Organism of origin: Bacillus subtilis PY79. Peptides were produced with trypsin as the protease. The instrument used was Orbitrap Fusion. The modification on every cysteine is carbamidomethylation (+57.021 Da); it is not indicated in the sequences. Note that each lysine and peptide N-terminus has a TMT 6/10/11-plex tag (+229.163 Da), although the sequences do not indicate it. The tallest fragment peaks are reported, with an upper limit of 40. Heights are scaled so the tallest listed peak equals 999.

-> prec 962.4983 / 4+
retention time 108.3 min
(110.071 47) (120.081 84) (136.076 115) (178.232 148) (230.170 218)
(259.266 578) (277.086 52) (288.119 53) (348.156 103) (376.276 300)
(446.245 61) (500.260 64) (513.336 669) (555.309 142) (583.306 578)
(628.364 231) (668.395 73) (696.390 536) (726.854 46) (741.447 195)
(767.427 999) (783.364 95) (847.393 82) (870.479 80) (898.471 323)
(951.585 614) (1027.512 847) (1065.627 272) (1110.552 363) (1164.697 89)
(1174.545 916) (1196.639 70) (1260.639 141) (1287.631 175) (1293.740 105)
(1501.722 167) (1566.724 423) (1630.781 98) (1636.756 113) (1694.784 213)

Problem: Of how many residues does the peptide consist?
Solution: Peptide length = 30 residues.

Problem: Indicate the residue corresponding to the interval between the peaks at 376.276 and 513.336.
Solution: Observed 137.060, residue mass 137.059, matched to histidine (H).

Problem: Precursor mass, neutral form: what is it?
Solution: M = (m/z − 1.00728) × 4 = 3845.964 Da.

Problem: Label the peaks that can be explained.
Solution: 376.276 = y1+ | 513.336 = y2+ | 628.364 = y3+ | 741.447 = y4+ | 951.585 = y6+ | 1065.627 = y7+ | 1164.697 = y8+ | 1293.740 = y9+ | 870.479 = y13++ | 446.245 = b2+ | 583.306 = b3+ | 696.390 = b4+ | 767.427 = b5+ | 898.471 = b6+ | 1027.512 = b7+ | 1174.545 = b8+ | 1287.631 = b9+ | 783.364 = b11++ | 1636.756 = b12+ | 847.393 = b13++ | 1110.552 = b8-CH4SO+ | 1501.722 = b11-CH4SO+ | 555.309 = a3+ | 668.395 = a4+ | 277.086 = int. EM(ox) | 288.119 = int. SAE | 348.156 = int. AEF | 110.071 = imm. H | 120.081 = imm. F | 136.076 = imm. Y | 230.170 = tag ion

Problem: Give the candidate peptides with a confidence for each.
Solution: ESHLAMEM(ox)LYDAGIITSAEFVEVNPILDHK 0.98

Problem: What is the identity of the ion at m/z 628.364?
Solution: That's y3+ at m/z 628.364, in other words the last 3 residues (DHK), charge 1+.